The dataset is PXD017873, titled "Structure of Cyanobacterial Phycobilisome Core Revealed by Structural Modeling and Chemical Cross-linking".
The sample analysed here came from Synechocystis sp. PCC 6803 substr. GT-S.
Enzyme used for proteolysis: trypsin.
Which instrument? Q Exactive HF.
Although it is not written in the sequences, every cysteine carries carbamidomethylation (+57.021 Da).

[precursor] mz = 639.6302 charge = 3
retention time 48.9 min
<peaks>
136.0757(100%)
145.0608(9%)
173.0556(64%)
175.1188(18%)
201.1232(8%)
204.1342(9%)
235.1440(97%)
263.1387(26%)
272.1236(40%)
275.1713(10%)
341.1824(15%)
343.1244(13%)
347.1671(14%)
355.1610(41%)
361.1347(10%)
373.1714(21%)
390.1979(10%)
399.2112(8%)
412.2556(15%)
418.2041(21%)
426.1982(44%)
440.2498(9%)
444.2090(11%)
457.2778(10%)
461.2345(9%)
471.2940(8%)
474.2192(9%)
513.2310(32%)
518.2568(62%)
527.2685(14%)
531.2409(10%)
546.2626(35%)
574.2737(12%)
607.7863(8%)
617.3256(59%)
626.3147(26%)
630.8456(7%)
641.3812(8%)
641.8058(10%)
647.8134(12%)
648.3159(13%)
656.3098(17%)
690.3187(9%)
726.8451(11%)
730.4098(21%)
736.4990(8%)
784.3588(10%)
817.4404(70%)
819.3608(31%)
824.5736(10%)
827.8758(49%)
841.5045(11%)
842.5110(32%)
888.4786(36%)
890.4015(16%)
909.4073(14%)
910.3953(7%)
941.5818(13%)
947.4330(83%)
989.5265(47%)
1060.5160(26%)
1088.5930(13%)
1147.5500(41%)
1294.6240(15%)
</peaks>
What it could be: {"VYSDSAFSLGAYEQSHR": "99%"}
Modifications: none | Molecular formula: C84H121N23O29 | Monoisotopic mass: 1915.8701 Da | Precursor error: -0.7 ppm | Share of listed intensity explained: 38% | Bonds covered: 12 of 16 | Source protein: Slr7012 protein (slr7012, Q6ZEI6) | Protein positions: 127-143 | Species: Synechocystis sp. | Stretches of unproven order: S5-A6, G10-Y12, S15-H16
Ion assignments: 175.1188: y1 | 399.2112: y3 | 527.2685: y4 | 656.3098: y5 | 947.4330: y8 | 474.2192: y8^2 | 1060.5160: y9 | 1147.5500: y10 | 574.2737: y10^2 | 1294.6240: y11 | 647.8134: y11^2 | 726.8451: y13^2 | 784.3588: y14^2 | 827.8758: y15^2 | 909.4073: y16^2 | 263.1387: b2 | 235.1440: a2 | 361.1347: internal SDSA | 136.0757: imm Y | 648.3159: y11^2 iso1